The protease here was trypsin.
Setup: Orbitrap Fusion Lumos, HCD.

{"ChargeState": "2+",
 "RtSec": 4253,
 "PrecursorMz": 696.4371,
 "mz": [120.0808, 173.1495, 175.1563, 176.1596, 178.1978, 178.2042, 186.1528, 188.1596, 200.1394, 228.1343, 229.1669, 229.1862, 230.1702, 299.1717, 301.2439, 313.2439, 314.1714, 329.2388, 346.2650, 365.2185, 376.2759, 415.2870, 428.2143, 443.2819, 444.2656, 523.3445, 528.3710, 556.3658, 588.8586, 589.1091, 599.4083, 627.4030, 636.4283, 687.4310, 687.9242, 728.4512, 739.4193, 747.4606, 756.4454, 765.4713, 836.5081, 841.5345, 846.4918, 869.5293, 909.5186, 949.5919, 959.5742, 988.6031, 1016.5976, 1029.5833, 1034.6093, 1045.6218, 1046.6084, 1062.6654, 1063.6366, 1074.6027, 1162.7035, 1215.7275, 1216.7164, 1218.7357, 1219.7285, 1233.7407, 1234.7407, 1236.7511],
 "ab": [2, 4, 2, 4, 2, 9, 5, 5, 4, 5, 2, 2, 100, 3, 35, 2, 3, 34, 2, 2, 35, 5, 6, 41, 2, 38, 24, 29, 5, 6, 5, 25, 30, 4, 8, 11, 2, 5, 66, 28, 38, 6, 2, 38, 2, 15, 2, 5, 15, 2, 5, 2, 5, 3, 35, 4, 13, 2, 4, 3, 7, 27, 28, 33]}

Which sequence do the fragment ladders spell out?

Neutral mass 1390.860 Da (precursor m/z 696.4371, 2+).

y ladder as read from the C-terminus, with water plus a proton (19.018) as the base:
y1 376.2759: +357.2581 = K(+229.16)
y2 523.3445: +147.0686 = F
y3 636.4283: +113.0838 = L/I
y4 765.4713: +129.0430 = E
y5 836.5081: +71.0368 = A
y6 949.5919: +113.0838 = L/I
y7 1063.6366: +114.0447 = N
The whole peptide (MH+) lies 328.23 above the last y ion, matching V with the terminal +229.16

The b series goes from the N-terminus, and its starting value is a proton (1.007):
b1 329.2388: +328.2315 = V with the terminal +229.16
b2 443.2819: +114.0431 = N
b3 556.3658: +113.0839 = L/I
b4 627.4030: +71.0372 = A
b5 756.4454: +129.0424 = E
b6 869.5293: +113.0839 = L/I
b7 1016.5976: +147.0683 = F
Last b -> MH+ - H2O (whole peptide): 357.26 = K(+229.16)

So the match is (tmt)-VNLAELFK(tmt), and its mass works out to 1390.859 Da. The ladders do not distinguish L from I.

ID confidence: 0.99
Interpreted peaks:
120.0808: immonium F
200.1394: int NL-CO
228.1343: int NL
230.1702: whole tag
299.1717: int NLA
301.2439: a1+
314.1714: int LAE
329.2388: b1+
376.2759: y1+
415.2870: a2+
428.2143: int NLAE
443.2819: b2+
523.3445: y2+
528.3710: a3+
556.3658: b3+
599.4083: a4+
627.4030: b4+
636.4283: y3+
687.4310: p-H2O++
687.9242: p-NH3++
728.4512: a5+
739.4193: b5-NH3+
747.4606: y4-H2O+
756.4454: b5+
765.4713: y4+
836.5081: y5+
841.5345: a6+
869.5293: b6+
949.5919: y6+
988.6031: a7+
1016.5976: b7+
1045.6218: y7-H2O+
1046.6084: y7-NH3+
1063.6366: y7+